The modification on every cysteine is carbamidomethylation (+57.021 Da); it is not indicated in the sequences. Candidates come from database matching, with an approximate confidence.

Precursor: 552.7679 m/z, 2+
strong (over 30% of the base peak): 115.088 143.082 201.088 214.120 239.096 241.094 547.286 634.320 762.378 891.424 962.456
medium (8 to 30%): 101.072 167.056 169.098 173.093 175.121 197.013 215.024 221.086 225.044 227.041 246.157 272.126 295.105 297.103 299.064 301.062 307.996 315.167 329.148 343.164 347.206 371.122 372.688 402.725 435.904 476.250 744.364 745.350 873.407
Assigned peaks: 175.121 [y1 +R] | 246.157 [y2 +A] | 347.206 [y3 +T] | 476.250 [y4 +E] | 547.286 [y5 +A] | 634.320 [y6 +S] | 762.378 [y7 +Q] | 891.424 [y8 +E] | 962.456 [y9 +A] | 143.082 [b2 +AA] | 214.120 [b3 +A] | 343.164 [b4 +E] | 744.364 [y7-18] | 745.350 [y7-17] | 372.688 [y7-18^2] | 873.407 [y8-18] | 115.088 [a2] | 315.167 [a4] | 173.093 [int(TA)] | 201.088 [int(AE)] | 272.126 [int(AAE)] | 329.148 [int(AEQ)] | 101.072 [imm Q]
Potential peptides:
* AAAEQSAETAR (0.99)
Theoretical neutral mass: 1103.5207 Da; Share of listed intensity explained: 68%

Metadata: Enzymatic digestion was performed using trypsin. MS/MS acquired on Q Exactive.